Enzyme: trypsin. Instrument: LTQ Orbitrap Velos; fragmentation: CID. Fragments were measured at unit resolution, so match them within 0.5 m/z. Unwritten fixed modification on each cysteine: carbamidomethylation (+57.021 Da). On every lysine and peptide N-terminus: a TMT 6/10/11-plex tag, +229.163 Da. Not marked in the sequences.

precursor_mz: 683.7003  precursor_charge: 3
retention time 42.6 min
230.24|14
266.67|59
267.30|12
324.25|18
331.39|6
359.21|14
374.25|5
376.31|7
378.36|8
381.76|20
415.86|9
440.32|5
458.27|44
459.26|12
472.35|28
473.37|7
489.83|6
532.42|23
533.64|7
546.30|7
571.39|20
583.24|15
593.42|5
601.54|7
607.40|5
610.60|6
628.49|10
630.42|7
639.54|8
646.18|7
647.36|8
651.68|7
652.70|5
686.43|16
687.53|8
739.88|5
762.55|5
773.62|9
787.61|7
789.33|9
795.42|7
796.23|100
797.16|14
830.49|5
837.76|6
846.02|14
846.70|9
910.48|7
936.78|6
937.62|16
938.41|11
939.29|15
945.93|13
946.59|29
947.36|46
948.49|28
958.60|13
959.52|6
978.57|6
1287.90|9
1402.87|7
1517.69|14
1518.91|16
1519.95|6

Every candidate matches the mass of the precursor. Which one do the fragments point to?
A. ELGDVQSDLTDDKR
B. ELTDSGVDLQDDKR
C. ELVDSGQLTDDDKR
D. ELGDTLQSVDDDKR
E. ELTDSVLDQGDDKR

C fits best. Looking at matched b and y ions, we get 16 for A, 14 for B, 24 for C, 15 for D and 15 for E.

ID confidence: 0.99
Fragment assignments:
ion	m/z
y2^2+	266.67
b2	472.35
y2	532.42
b3	571.39
y4^2+	381.76
y3^2+	324.25
b4	686.43
y13^2+	846.02
b12	1517.69
b1	359.21
b7	958.60
b6^2+	415.86
y12^2+	789.33
b4 isotope	687.53
y3	647.36
y7^2+	546.30
b2 isotope	473.37
y8-H2O^2+	601.54
b11	1402.87
y8^2+	610.60
y6	978.57
y6^2+	489.83
a1	331.39
b7 isotope	959.52
y11^2+	739.88
y4	762.55
b6	830.49